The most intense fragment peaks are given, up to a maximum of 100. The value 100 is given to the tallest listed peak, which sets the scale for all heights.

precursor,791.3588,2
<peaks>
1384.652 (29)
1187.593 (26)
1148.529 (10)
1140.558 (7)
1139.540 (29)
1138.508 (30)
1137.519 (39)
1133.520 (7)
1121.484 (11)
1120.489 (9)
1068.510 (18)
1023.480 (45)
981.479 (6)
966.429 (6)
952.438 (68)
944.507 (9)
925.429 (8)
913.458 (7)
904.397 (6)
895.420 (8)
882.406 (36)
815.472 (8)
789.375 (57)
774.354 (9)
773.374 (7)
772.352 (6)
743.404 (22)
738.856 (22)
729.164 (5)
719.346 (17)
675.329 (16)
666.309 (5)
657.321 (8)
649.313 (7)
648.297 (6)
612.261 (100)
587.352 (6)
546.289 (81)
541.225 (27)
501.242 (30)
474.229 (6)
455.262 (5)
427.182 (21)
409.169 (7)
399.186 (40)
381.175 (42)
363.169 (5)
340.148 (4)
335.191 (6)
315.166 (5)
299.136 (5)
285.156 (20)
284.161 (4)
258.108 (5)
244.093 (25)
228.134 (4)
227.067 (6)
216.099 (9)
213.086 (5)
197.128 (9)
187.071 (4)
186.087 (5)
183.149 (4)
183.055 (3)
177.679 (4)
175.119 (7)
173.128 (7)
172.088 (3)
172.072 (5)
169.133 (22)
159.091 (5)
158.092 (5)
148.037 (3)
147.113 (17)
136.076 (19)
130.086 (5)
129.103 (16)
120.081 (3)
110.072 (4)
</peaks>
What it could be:
- Q[Deamidated]DSINAYNEPNSTK (55%)
- QDSINAYNEPNSTK isolated at M+1 (30%)
- QDSIN[Deamidated]AYNEPNSTK (10%)
Protein's organism: Homo sapiens
Peaks accounted for for the first candidate: y1 = 147.113, y3 = 335.191, y5 = 546.289, y6 = 675.329, y7 = 789.375, y8 = 952.438, y9 = 1023.480, y10 = 1137.519, y1-H2O = 129.103, y1-NH3 = 130.086, y6-H2O = 657.321, y7-NH3 = 772.352, y10-NH3 = 1120.489, b2-H2O = 227.067, b4-H2O = 427.182, b5-H2O = 541.225, b6-H2O = 612.261, int(NA-CO) = 158.092, int(NA) = 186.087, int(NE-CO) = 216.099, int(IN) = 228.134, int(NE) = 244.093, int(PNS) = 299.136, int(SIN) = 315.166, imm(Y) = 136.076, y10-NH3 isotope = 1121.484

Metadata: The analysed material came from Homo sapiens. Precursor fragmentation: HCD.